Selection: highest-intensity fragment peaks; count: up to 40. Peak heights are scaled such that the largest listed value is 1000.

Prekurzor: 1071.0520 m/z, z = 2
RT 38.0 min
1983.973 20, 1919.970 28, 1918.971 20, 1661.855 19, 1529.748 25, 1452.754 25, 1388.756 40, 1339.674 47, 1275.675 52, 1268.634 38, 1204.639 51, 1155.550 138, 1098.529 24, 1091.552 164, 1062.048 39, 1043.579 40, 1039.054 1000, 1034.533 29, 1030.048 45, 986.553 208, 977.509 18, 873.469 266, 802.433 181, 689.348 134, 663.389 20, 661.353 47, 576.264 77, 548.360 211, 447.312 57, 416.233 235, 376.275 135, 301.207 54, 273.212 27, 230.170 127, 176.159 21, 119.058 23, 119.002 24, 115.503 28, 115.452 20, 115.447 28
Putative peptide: (tmt)-ADC(cam)ILAIGGGSSM(ox)DTAK(tmt)
Probability correct: 0.99
Close rivals: nothing close
Modified residues: a TMT 6/10/11-plex tag on the N-terminus, carbamidomethylation on C3, oxidation on M13 and a TMT 6/10/11-plex tag on K17
Elemental formula: C83[13C]8H155N21[15N]2O31S2
Mass error: -0.7 ppm
Explained intensity: 93%
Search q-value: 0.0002
Measured neutral mass: 2140.089 Da
Order not shown by the fragments: G9-M13
Peak labels:
mz,ion
230.170,intact tag
273.212,a_1
301.207,b_1
376.275,y_1
416.233,b_2
447.312,y_2
548.360,y_3
576.264,b_3
661.353,a_4
663.389,y_4
689.348,b_4
802.433,b_5
873.469,b_6
977.509,y_8-CH4SO
986.553,b_7
1034.533,y_9-CH4SO
1039.054,p-CH4SO 2+
1043.579,b_8
1062.048,p-H2O 2+
1091.552,y_10-CH4SO
1098.529,y_9
1155.550,y_10
1204.639,y_11-CH4SO
1268.634,y_11
1275.675,y_12-CH4SO
1339.674,y_12
1388.756,y_13-CH4SO
1452.754,y_13
1529.748,b_14-CH4SO

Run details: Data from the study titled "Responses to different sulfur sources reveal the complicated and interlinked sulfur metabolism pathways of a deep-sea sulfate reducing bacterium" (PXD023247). In terms of species, the sample is from Oceanidesulfovibrio marinus. Conditions of this sample: run type: fraction series; strain: CS1; material: cells. Enzyme: trypsin. Data were collected with HCD fragmentation on Q Exactive Plus.